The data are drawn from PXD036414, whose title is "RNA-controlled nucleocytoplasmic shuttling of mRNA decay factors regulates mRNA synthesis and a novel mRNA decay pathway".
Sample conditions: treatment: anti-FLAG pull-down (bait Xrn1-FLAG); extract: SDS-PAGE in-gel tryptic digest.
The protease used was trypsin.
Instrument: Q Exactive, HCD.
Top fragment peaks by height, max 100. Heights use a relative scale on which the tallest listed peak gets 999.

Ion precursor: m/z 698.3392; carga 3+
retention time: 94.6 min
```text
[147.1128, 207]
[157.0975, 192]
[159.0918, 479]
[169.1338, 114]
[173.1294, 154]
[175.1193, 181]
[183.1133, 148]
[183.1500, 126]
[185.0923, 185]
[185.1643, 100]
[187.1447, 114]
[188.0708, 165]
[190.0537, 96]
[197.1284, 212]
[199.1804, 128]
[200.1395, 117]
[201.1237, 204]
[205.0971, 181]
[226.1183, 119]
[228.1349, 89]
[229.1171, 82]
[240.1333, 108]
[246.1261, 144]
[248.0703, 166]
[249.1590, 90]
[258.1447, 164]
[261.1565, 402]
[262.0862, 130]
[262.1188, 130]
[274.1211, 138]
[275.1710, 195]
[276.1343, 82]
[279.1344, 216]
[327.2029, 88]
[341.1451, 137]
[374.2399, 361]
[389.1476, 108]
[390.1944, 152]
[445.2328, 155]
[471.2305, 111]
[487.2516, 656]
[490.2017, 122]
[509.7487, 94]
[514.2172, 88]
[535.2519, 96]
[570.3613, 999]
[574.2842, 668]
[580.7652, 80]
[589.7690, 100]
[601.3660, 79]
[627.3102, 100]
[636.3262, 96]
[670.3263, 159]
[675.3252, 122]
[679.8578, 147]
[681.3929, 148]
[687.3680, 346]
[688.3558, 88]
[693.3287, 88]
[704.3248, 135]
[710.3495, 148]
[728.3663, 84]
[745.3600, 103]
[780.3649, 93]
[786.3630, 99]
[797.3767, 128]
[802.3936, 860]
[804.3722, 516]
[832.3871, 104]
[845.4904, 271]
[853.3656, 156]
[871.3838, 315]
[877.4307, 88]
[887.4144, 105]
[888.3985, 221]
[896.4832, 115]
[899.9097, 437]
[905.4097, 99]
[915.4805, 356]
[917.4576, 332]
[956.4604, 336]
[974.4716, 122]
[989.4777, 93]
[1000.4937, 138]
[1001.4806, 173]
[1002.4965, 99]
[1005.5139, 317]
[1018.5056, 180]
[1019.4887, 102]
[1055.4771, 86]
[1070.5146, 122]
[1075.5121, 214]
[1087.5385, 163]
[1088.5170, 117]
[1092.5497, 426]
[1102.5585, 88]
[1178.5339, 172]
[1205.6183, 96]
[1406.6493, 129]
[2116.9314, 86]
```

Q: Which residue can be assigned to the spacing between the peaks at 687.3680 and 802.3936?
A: The two peaks differ by 115.0256; this matches aspartate (D), residue mass 115.0269.

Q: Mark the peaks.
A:
147.1128	y1+ +K
275.1710	y2+ +Q
390.1944	y3+ +D
487.2516	y4+ +P
574.2842	y5+ +S
687.3680	y6+ +I
802.3936	y7+ +D
915.4805	y8+ +L
1075.5121	y9+ +C[Carbamidomethyl]
471.2305	b4+
675.3252	b6+ +GF
804.3722	b7+ +E
917.4576	b8+ +I
1018.5056	b9+ +T
509.7487	b9++
1178.5339	b10+ +C[Carbamidomethyl]
589.7690	b10++
1406.6493	b12+ +LD
258.1447	y2-NH3+
279.1344	y5-NH3++
636.3262	y11-H2O++
786.3630	b7-H2O+
1000.4937	b9-H2O+
580.7652	b10-H2O++
249.1590	a2+
341.1451	PDQ internal
389.1476	C[Carbamidomethyl]LD internal

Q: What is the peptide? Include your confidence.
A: LYGHGFEITC[Carbamidomethyl]LDISPDQK
Probability correct: 99%

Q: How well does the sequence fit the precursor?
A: Using the theoretical m/z of 698.3385, one obtains an error of +1.1 ppm.

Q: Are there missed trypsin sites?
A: Missed sites: 0.